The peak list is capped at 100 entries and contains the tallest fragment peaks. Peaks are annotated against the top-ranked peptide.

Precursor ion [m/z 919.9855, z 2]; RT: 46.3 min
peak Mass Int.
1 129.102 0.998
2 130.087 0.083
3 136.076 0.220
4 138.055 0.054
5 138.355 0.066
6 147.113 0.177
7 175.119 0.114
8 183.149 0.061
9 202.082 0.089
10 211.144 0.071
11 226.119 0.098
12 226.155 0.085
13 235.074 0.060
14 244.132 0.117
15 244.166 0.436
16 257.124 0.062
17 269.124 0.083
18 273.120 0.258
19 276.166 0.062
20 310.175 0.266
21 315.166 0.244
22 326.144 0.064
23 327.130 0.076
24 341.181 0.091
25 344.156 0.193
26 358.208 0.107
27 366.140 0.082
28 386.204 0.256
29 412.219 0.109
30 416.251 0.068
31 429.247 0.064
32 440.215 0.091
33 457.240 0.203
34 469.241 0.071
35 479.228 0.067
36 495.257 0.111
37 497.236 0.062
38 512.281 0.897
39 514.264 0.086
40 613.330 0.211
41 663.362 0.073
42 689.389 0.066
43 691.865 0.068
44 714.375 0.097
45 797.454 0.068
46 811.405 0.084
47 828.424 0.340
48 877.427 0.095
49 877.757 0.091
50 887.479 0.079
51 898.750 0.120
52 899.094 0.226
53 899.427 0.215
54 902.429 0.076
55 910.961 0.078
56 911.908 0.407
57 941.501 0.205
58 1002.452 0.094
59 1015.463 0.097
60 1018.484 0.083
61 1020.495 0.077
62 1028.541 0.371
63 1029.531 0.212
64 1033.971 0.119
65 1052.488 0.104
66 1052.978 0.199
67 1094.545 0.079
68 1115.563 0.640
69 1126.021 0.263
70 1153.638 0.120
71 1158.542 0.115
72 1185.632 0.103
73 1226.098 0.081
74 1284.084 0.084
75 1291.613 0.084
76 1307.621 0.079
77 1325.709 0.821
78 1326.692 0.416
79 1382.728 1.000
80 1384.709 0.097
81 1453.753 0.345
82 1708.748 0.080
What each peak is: 147.11: y1+; 244.17: y2+; 358.21: y3+; 512.28: y5+; 613.33: y6+; 714.38: y7+; 828.42: y8+; 941.50: y9+; 1028.54: y10+; 1115.56: y11+; 1325.71: y13+; 663.36: y13++; 1382.73: y14+; 691.87: y14++; 1453.75: y15+; 315.17: b3+; 386.20: b4+; 457.24: b5+; 514.26: b6+; 129.10: y1-H2O+; 130.09: y1-NH3+; 226.16: y2-H2O+; 341.18: y3-NH3+; 495.26: y5-NH3+; 811.41: y8-NH3+; 440.22: b5-NH3+; 497.24: b6-NH3+; 429.25: a5+; 183.15: int(PI-CO); 202.08: int(SN); 211.14: int(PI); 226.12: int(AGP); 257.12: int(NAA); 269.12: int(PGN); 273.12: int(SNA); 344.16: int(SNAA)
Putative peptide: LSNAAGPISSINTTPGNPK, 99%
Mods: none
Chemical formula: C78H131N23O28
Matched intensity: 62%
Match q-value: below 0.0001
Order taken from the database: L1-N3, P7-I8, P15-G16

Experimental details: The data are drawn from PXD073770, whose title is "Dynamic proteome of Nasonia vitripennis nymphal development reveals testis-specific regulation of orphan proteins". The sample comes from Nasonia vitripennis. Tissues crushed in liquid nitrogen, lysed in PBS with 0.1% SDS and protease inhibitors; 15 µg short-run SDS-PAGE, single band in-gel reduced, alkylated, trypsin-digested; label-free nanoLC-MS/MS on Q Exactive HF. The digesting enzyme was trypsin. These spectra were measured on Q Exactive HF.